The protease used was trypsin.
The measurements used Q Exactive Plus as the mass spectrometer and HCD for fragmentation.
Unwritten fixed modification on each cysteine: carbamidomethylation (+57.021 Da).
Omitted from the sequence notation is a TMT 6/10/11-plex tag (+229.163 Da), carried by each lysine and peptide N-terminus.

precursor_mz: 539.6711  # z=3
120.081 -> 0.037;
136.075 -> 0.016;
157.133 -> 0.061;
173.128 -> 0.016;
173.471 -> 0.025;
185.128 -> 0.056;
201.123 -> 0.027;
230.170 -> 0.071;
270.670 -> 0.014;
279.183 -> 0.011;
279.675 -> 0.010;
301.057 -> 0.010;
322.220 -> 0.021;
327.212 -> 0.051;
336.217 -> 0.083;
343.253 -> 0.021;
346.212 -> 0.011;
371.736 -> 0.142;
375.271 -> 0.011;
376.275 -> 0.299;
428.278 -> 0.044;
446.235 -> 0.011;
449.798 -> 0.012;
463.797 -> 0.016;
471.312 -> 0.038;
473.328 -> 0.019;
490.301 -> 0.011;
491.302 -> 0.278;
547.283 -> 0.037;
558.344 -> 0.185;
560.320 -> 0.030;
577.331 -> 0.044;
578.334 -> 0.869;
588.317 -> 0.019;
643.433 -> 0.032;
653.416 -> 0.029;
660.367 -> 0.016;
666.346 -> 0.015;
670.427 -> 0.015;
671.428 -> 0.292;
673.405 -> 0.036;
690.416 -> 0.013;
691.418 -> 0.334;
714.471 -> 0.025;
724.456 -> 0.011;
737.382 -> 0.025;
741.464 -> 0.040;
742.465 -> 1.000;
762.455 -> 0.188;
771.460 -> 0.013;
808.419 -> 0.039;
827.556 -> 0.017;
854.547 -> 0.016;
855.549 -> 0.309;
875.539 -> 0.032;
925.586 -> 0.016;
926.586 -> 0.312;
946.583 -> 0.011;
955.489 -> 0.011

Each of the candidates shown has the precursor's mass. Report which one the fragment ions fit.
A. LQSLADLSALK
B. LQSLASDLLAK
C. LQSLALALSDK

(C)

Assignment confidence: 0.99
Peak assignments: 376.28 [y1 +K]; 491.30 [y2 +D]; 578.33 [y3 +S]; 691.42 [y4 +L]; 346.21 [y4^2+]; 762.46 [y5 +A]; 875.54 [y6 +L]; 946.58 [y7 +A]; 343.25 [b1 +L]; 471.31 [b2 +Q]; 558.34 [b3 +S]; 671.43 [b4 +L]; 742.47 [b5 +A]; 855.55 [b6 +L]; 926.59 [b7 +A]; 560.32 [y3-H2O]; 673.41 [y4-H2O]; 653.42 [b4-H2O]; 724.46 [b5-H2O]; 643.43 [a4]; 714.47 [a5]; 827.56 [a6]; 157.13 [internal LA-CO]; 173.13 [internal SL-CO]; 185.13 [internal LA]; 201.12 [internal SL]; 230.17 [tag ion]